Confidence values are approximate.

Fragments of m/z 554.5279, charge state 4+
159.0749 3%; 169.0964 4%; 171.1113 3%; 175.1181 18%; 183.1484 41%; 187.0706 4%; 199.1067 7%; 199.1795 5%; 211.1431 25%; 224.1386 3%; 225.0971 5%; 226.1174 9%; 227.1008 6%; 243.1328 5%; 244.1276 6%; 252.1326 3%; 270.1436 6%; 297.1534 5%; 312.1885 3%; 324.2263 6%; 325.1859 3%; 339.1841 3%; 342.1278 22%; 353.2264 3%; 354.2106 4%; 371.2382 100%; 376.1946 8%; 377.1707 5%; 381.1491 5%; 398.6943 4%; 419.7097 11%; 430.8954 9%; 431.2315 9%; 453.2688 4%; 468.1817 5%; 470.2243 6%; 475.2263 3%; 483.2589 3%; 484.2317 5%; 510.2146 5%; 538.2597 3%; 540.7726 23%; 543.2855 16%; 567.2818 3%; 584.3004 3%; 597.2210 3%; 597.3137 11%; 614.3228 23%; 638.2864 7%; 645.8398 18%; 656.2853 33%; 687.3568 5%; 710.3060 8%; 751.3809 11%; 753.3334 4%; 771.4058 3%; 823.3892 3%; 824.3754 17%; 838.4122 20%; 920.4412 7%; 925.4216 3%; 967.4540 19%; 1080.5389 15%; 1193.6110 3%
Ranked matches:
1) ADKPEDPATPIIESHAGDPVR (0.99)
PTMs: none
Theoretical neutral mass: 2214.0917 Da
Error: -4.1 ppm
Matched intensity: 89%
Bond coverage: 14 of 20
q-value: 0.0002
Taxon: Nitrospira moscoviensis
Residues whose order the peaks leave open: A1-D2, K3-D6, G17-D18, P19-V20
Peak annotations: {"y1": 175.1181, "y3": 371.2382, "y5": 543.2855, "y6": 614.3228, "y7": 751.3809, "y7++": 376.1946, "y8": 838.4122, "y8++": 419.7097, "y9": 967.4540, "y9++": 484.2317, "y10": 1080.5389, "y10++": 540.7726, "y11": 1193.6110, "y11++": 597.3137, "y12++": 645.8398, "y12+++": 430.8954, "b2": 187.0706, "b6": 656.2853, "b7": 753.3334, "b7++": 377.1707, "b8": 824.3754, "b9": 925.4216, "y3-H2O": 353.2264, "y3-NH3": 354.2106, "y9-H2O++": 475.2263, "y13-H2O++": 687.3568, "y15-H2O++": 771.4058, "b3-H2O": 297.1534, "a2": 159.0749, "PA internal": 169.0964, "TP-CO internal": 171.1113, "PI-CO internal": 183.1484, "TP internal": 199.1067, "PI internal": 211.1431, "SH internal": 225.0971, "PE internal": 227.1008, "IE internal": 243.1328, "DK internal": 244.1276, "PAT-H2O internal": 252.1326, "PAT internal": 270.1436, "TPI internal": 312.1885, "PII internal": 324.2263, "PED internal": 342.1278, "HAGD internal": 381.1491, "PIIE internal": 453.2688, "DKPE internal": 470.2243, "PEDPA internal": 510.2146, "y12+++ M+1": 431.2315}

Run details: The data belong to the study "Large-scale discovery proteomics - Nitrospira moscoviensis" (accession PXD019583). The sample comes from Nitrospira moscoviensis. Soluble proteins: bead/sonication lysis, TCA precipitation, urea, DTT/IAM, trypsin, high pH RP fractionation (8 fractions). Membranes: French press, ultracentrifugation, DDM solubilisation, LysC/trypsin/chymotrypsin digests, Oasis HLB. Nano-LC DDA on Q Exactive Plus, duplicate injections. Recorded for this sample: run type: fraction series; strain: M-1; genome: NZ_CP011801.1; material: cells; medium: NOB mineral salts medium with nitrite; setting: membrane bioreactor, steady state; extract: soluble protein fraction, high pH reversed-phase fractionated; fraction: high pH fraction 2. Enzymatic digestion was performed using trypsin.